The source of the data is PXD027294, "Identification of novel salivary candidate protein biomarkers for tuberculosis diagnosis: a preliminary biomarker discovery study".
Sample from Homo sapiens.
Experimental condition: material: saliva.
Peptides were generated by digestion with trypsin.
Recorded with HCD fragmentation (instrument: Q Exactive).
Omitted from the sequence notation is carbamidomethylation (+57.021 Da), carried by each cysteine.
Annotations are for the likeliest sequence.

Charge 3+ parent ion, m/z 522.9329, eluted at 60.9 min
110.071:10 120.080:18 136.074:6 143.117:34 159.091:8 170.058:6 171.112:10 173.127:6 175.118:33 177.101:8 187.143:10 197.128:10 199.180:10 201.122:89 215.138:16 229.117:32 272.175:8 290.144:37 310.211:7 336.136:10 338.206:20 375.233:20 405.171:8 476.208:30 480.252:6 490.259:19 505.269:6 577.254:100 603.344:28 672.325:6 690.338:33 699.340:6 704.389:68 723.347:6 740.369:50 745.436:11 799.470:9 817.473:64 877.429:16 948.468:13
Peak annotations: y6 (740.37) | a2 (143.12) | y1 (175.12) | imm F (120.08) | y7 (877.43) | y8 (948.47) | b2 (171.11) | GFM internal (336.14) | imm H (110.07) | y4 (480.25) | imm Y (136.07) | y6-NH3 (723.35)
Candidate: AVGFMLAHPYGFTR 0.90
Calculated mass: 1565.7813 Da
Mass error: -2.8 ppm
Share of listed intensity explained: 24%
Bond coverage: 6 of 13
Peptide ends: one end was not made by the enzyme
Residues whose order the peaks leave open: A1-V2, G3-L6, P9-Y10, G11-T13